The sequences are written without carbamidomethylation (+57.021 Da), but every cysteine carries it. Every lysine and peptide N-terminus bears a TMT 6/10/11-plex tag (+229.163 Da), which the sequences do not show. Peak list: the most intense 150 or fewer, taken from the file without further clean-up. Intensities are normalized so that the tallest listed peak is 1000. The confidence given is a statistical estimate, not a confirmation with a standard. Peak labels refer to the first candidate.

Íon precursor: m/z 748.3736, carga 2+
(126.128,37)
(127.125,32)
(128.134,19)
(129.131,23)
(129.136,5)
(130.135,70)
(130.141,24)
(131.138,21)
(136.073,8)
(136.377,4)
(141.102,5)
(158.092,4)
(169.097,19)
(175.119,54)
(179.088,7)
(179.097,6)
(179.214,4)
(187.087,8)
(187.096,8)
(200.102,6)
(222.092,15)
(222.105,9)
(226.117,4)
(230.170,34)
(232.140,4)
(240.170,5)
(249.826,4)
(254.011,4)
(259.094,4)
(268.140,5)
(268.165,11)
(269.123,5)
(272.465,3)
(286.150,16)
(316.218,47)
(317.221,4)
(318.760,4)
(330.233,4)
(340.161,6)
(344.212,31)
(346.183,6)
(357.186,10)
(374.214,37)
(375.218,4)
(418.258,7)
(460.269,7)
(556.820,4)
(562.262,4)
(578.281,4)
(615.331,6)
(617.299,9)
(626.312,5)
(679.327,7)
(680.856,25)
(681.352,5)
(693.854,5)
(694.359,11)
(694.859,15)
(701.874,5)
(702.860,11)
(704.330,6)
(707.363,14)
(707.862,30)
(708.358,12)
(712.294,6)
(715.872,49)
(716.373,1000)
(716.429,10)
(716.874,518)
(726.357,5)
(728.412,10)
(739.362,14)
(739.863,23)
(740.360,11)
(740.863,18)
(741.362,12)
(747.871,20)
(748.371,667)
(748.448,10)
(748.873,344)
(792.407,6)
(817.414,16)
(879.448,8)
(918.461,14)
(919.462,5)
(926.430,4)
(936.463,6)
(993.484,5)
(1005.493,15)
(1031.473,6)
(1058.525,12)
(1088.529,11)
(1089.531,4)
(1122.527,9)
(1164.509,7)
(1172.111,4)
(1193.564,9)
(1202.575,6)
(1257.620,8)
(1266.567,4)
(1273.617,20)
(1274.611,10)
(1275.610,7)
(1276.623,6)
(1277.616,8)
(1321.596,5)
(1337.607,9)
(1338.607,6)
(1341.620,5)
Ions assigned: 126.128 tag reporter | 127.125 tag reporter | 128.134 tag reporter | 129.131 tag reporter | 129.136 tag reporter | 130.135 tag reporter | 130.141 tag reporter | 131.138 tag reporter | 158.092 y1-17 | 175.119 y1 | 230.170 tag ion | 286.150 y2-17 | 316.218 a1 | 317.221 a1 isotope | 344.212 b1 | 357.186 y3-17 | 374.214 y3 | 375.218 y3 isotope | 578.281 b3 | 615.331 b4-64 | 617.299 y6 | 679.327 b4 | 704.330 y7 | 716.373 prec-64^2 | 716.874 prec-64^2 isotope | 728.412 b5-64 | 739.362 prec-18^2 | 739.863 prec-17^2 | 740.360 prec-17^2 isotope | 740.863 prec-17^2 2nd isotope | 741.362 prec-17^2 3rd isotope | 748.371 prec^2 | 748.873 prec^2 isotope | 792.407 b5 | 817.414 y8 | 879.448 b6 | 918.461 y9 | 919.462 y9 isotope | 936.463 b7 | 993.484 b8 | 1005.493 y10 | 1058.525 b9-64 | 1088.529 y11-64 | 1089.531 y11-64 isotope | 1122.527 b9 | 1193.564 b10 | 1257.620 b11-64
Top candidate: NM(+15.99)STLSGGEAQR
Assignment confidence: very high, 99%
Other candidates: none in contention
Monoisotopic mass: 1494.7299 Da
Precursor mass error: +1.8 ppm
Measured neutral mass: 1494.733 Da
Residues whose order the peaks leave open: none

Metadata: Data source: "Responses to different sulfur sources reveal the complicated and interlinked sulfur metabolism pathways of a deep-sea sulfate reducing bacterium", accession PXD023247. The sample was prepared from Oceanidesulfovibrio marinus. Sample conditions: run type: fraction series; strain: CS1; material: cells. Digestion: trypsin. Mass spectrometer: Q Exactive Plus. Fragmentation method: HCD.